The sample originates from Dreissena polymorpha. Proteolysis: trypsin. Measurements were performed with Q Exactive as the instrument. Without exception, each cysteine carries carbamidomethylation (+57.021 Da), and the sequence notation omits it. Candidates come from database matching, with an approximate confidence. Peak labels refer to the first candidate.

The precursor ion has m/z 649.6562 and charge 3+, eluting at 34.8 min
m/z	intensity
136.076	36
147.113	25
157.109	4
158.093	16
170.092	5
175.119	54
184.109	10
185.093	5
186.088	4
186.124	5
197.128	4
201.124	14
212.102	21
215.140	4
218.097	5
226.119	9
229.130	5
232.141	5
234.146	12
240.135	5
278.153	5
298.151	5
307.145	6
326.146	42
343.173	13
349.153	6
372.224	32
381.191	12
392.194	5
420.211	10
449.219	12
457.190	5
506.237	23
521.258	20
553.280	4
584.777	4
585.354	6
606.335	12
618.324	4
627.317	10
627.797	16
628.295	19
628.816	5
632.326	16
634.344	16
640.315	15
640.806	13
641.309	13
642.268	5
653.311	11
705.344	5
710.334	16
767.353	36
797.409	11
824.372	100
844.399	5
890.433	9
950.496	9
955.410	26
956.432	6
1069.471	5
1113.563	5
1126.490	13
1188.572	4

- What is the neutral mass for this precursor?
  Result 1945.947 Da; calc: (m/z − 1.00728) × 3.

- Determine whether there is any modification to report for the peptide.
  Negative.

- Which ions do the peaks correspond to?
  136.076,Imm-Y
147.113,y1
521.258,y5
634.344,y6
234.146,y2
797.409,y7
420.211,y4
307.145,b5-H2O^2+
705.344,b11-NH3^2+
1188.572,y10
186.088,b3-H2O^2+

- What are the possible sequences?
  MKENQKDIYYITGESK
Conf.: firm, 99%